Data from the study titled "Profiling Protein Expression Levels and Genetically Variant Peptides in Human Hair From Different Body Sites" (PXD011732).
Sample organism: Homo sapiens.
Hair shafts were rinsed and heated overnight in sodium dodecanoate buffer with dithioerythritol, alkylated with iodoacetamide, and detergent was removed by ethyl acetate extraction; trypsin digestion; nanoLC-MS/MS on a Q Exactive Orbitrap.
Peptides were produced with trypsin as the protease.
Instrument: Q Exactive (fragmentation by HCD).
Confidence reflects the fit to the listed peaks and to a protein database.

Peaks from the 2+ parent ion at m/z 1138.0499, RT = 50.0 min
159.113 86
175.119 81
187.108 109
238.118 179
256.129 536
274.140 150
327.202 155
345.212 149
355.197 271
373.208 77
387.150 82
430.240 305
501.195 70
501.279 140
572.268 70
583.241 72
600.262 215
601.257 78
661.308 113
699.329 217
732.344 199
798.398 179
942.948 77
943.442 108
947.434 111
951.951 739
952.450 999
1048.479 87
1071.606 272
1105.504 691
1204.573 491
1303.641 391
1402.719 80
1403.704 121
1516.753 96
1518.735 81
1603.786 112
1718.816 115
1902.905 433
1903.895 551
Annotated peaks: 175.12 = y1, 430.24 = y4, 501.28 = y5, 661.31 = y6, 732.34 = y7, 947.43 = y9, 1048.48 = y10, 1105.50 = y11, 1204.57 = y12, 1303.64 = y13, 1402.72 = y14, 1516.75 = y15, 1603.79 = y16, 1718.82 = y17, 1902.91 = y19, 951.95 = y19++, 187.11 = b2, 274.14 = b3, 373.21 = b4, 942.95 = y19-H2O++, 943.44 = y19-NH3++, 256.13 = b3-H2O, 355.20 = b4-H2O, 159.11 = a2, 345.21 = a4, 387.15 = internal-PSN[+0.9840]S, 501.20 = internal-PSN[+0.9840]SN, 600.26 = internal-PSN[+0.9840]SNV, 952.45 = y19++ isotope, 1903.90 = y19 isotope
Candidate peptides:
1) VSSVPSN[+0.9840]SNVVVGTTNAC[+57.0215]APSAR: very strong
Chemical formula: C92H155N29O36S
Share of listed intensity explained: 84%
Backbone bonds with an ion: 17 of 22
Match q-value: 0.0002
Protein's organism: Homo sapiens
Stretches of unproven order: V1-S2, P5-S6, T15-N16, P20-A22